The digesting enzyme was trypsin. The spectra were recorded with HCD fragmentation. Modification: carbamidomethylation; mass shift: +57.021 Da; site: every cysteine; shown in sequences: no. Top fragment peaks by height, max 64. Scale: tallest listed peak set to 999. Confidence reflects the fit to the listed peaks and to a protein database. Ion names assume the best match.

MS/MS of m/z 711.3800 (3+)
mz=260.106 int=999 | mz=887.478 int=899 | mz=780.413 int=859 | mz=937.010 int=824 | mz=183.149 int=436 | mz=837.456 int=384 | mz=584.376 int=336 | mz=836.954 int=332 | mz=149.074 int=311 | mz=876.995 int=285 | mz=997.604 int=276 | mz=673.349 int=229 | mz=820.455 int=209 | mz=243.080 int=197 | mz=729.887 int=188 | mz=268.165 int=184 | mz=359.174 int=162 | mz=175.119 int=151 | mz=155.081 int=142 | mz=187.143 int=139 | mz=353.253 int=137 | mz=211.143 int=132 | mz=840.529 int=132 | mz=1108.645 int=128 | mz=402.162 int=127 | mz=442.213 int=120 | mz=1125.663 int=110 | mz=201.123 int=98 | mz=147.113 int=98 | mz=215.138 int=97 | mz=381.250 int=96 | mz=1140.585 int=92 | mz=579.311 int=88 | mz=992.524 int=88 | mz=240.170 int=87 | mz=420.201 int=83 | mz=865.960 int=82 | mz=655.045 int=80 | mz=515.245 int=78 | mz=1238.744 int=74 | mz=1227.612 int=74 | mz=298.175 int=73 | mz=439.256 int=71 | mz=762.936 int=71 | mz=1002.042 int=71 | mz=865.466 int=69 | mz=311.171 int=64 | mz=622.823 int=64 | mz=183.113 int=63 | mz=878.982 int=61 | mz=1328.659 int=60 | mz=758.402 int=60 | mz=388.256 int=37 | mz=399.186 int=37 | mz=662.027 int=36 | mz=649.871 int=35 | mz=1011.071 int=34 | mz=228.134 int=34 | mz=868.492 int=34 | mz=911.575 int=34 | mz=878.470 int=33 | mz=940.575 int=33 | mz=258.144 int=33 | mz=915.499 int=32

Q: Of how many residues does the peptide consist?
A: 18 residues in total.

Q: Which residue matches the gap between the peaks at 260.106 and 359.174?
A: Observed difference: 99.068. Matching residue: valine (V). Residue mass: 99.068.

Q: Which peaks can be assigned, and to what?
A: y(1)+ (175.119), y(3)+ (420.201), y(9)++ (579.311), y(10)++ (622.823), y(11)++ (673.349), y(12)++ (729.887), y(13)++ (780.413), y(14)++ (836.954), y(15)++ (887.478), y(16)++ (937.010), b(2)+ (260.106), b(3)+ (359.174), y(9)-NH3+ (1140.585), y(10)-NH3+ (1227.612), y(11)-NH3+ (1328.659), y(15)-H2O++ (878.470), y(17)-NH3++ (992.524), b(2)-NH3+ (243.080), b(4)-H2O+ (442.213), internal VT-H2O (183.113), internal PI-CO (183.149), internal TI-CO (187.143), internal VT (201.123), internal PI (211.143), internal TI (215.138), internal QV (228.134), internal SPI (298.175), y(14)++ isotope (837.456)

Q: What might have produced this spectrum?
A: MQVTITLTSPIIREENMR (0.99)

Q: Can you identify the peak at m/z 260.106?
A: The peak at m/z 260.106 belongs to b(2)+, i.e. the first 2 residues (MQ), charge 1+.

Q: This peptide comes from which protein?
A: Zinc finger RNA-binding protein (ZFR, Q96KR1), residues 861 to 878.

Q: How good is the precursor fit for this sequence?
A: m/z calculated: 711.3783. Resulting error: +2.4 ppm.

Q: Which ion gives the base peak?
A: The annotation at m/z 260.106 is b(2)+, which stands for the first 2 residues (MQ), charge 1+.